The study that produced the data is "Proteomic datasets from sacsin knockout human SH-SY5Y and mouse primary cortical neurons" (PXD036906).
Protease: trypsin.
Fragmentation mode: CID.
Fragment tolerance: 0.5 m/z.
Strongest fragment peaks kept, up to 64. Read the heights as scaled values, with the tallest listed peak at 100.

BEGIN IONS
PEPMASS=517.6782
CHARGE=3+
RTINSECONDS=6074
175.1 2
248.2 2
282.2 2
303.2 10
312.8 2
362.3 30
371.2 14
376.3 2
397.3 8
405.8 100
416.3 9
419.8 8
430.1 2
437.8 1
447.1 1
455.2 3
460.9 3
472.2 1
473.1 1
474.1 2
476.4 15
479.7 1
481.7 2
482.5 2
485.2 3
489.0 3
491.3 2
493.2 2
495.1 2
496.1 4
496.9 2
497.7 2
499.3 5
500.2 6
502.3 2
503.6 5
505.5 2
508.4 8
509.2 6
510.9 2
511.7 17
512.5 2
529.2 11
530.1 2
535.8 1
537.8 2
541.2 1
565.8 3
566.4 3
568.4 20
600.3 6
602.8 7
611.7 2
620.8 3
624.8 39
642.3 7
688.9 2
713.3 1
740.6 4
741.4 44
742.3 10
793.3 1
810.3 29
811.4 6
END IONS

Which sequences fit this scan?
[TMT6plex]-VLVTVPLAILQR
Chance of being right: 0.99

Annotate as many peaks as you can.
y2 303.2 | y3 416.3 | y4 529.2 | y5 600.3 | y7 810.3 | y7^2+ 405.8 | y8^2+ 455.2 | y11^2+ 611.7 | b4 642.3 | b5 741.4 | b5^2+ 371.2 | b6^2+ 419.8 | b7^2+ 476.4 | b9^2+ 568.4 | b10^2+ 624.8 | y4 isotope 530.1 | b5 isotope 742.3 | y7 isotope 811.4

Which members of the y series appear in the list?
y2, y3, y4, y5, y7, y8 and y11.